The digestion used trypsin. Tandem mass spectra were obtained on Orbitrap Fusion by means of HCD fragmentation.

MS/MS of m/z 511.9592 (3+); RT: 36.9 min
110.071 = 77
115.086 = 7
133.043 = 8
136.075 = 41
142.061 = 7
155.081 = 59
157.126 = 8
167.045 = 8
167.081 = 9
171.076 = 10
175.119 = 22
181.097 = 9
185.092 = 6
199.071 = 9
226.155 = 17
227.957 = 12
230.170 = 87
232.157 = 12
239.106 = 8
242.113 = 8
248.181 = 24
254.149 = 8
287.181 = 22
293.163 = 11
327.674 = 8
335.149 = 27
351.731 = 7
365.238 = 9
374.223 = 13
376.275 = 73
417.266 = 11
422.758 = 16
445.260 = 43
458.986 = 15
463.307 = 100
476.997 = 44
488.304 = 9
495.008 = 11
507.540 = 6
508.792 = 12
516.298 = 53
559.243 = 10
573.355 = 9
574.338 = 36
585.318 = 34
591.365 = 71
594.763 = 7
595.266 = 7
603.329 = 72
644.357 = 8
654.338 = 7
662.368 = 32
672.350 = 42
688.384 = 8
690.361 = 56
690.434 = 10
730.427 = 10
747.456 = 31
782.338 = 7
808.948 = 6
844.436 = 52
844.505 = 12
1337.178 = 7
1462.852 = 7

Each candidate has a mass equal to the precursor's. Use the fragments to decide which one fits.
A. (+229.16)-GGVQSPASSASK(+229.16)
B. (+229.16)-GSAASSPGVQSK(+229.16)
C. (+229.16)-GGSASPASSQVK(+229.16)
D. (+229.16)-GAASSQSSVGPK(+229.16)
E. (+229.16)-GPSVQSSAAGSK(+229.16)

B, peptide (+229.16)-GSAASSPGVQSK(+229.16). The matched b and y ions number 3 for A, 14 for B, 3 for C, 3 for D and 4 for E.

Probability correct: 99%
Assigned peaks:
463.31,y2
230.17,tag ion
376.28,y1
603.33,b5
591.37,y3
155.08,internal PG
690.36,b6
516.30,b4
844.44,b8
445.26,b3
672.35,b6-H2O
574.34,y3-NH3
585.32,b5-H2O
662.37,a6
747.46,y5
287.18,y3-H2O 2+
422.76,y6 2+
374.22,b2
844.51,y6
232.16,y2 2+
417.27,a3
690.43,y4
730.43,y5-NH3
488.30,a4
573.36,y3-H2O
167.08,internal SP-H2O
254.15,internal PGV
242.11,internal SPG
185.09,internal SP